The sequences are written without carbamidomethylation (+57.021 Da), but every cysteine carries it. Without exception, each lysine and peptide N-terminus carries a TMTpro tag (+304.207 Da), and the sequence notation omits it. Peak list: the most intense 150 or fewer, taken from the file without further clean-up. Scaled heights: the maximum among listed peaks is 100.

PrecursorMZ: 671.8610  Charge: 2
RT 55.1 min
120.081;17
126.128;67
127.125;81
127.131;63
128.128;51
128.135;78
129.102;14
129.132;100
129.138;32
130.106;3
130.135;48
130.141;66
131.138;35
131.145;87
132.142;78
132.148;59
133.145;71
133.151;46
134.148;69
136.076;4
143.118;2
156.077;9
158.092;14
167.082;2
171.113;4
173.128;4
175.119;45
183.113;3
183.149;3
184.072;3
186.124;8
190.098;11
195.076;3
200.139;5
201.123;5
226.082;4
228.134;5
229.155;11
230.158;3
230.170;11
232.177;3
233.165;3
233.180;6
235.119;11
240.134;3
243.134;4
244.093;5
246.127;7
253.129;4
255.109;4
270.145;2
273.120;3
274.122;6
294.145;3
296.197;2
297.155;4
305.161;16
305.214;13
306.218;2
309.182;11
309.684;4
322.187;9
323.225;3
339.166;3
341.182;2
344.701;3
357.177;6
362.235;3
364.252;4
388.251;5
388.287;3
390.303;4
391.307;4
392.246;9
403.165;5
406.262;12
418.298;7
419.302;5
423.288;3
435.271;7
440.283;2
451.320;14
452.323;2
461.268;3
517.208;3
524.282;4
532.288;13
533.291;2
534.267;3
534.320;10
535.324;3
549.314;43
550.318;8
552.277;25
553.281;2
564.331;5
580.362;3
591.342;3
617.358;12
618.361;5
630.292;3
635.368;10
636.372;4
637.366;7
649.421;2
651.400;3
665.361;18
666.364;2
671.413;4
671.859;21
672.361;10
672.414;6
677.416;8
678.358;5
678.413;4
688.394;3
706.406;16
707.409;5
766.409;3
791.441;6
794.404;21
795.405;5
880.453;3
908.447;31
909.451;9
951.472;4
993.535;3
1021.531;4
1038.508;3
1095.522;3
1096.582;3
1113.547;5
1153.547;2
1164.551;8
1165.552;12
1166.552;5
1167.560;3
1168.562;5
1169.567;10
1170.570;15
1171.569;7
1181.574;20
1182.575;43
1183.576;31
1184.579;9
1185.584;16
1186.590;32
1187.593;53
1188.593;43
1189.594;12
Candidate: SCIENIFR 99%
Error: +2.9 ppm; Intensity explained: 66%; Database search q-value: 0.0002; Taxon: Rattus norvegicus; Residues the ladder does not order: none
Annotated peaks: immonium F = 120.081, reporter ion = 126.128, reporter ion = 127.125, reporter ion = 127.131, reporter ion = 128.128, reporter ion = 128.135, reporter ion = 129.132, reporter ion = 129.138, reporter ion = 130.135, reporter ion = 130.141, reporter ion = 131.138, reporter ion = 131.145, reporter ion = 132.142, reporter ion = 132.148, reporter ion = 133.145, reporter ion = 133.151, reporter ion = 134.148, y(1)-NH3 = 158.092, y(1) = 175.119, y(2)-NH3 = 305.161, whole tag = 305.214, whole tag iso1 = 306.218, y(2) = 322.187, internal IEN-H2O = 339.166, internal IEN = 357.177, a(1) = 364.252, b(1) = 392.246, internal CIE = 403.165, y(3) = 435.271, internal CIEN = 517.208, a(2) = 524.282, y(4)-NH3 = 532.288, y(4)-NH3 iso1 = 533.291, b(2)-H2O = 534.267, y(4) = 549.314, y(4) iso1 = 550.318, b(2) = 552.277, b(2) iso1 = 553.281, a(3) = 637.366, b(3) = 665.361, b(3) iso1 = 666.364, precursor²⁺ = 671.859, precursor²⁺ iso1 = 672.361, y(5) = 678.358, a(4) = 766.409, y(6) = 791.441, b(4) = 794.404, b(4) iso1 = 795.405, a(5) = 880.453, b(5) = 908.447, b(5) iso1 = 909.451, y(7) = 951.472, a(6) = 993.535, b(6) = 1021.531

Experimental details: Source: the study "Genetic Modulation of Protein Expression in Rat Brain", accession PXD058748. Derived from Rattus norvegicus. Experimental condition: material: whole brain. Digestion: trypsin. Precursors were fragmented using HCD; instrument: Orbitrap Fusion.